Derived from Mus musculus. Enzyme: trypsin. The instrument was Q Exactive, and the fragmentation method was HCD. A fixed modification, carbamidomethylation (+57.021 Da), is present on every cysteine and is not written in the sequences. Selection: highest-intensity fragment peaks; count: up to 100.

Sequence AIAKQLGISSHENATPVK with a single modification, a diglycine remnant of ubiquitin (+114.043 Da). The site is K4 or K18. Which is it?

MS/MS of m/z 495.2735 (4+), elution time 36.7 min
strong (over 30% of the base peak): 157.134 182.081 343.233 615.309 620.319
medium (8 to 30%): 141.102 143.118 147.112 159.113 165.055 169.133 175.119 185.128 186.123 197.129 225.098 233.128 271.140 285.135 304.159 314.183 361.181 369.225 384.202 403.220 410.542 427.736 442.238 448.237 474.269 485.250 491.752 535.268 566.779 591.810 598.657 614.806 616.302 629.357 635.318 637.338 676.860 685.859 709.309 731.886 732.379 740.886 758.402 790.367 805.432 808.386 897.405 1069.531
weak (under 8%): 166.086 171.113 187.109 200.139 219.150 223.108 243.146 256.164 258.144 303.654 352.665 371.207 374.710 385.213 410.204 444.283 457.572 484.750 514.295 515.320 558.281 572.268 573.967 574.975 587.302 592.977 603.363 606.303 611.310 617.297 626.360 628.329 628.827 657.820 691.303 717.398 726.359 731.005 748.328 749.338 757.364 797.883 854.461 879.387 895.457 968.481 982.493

Ion(s) y_3 at 343.233, y_10^2+ at 535.268 and y_12^2+ at 620.319: match for K4, no match for K18. Localized to K4: AIAK[+114.0429]QLGISSHENATPVK.

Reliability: 0.99
Marked peaks: 147.112 = y_1 +K, 343.233 = y_3 +PV, 444.283 = y_4 +T, 515.320 = y_5 +A, 629.357 = y_6 +N, 758.402 = y_7 +E, 895.457 = y_8 +H, 448.237 = y_8^2+, 982.493 = y_9 +S, 491.752 = y_9^2+, 1069.531 = y_10 +S, 535.268 = y_10^2+, 591.810 = y_11^2+ +I, 620.319 = y_12^2+ +G, 676.860 = y_13^2+ +L, 740.886 = y_14^2+ +Q, 574.975 = y_15^3+ +K[+114.0429], 598.657 = y_16^3+ +A, 185.128 = b_2 +AI, 256.164 = b_3 +A, 626.360 = b_5 +K[+114.0429]Q, 732.379 = b_13^2+, 611.310 = y_12-H2O^2+, 731.886 = y_14-H2O^2+, 157.134 = a_2, 258.144 = internal-GIS, 442.238 = internal-AK[+114.0429]Q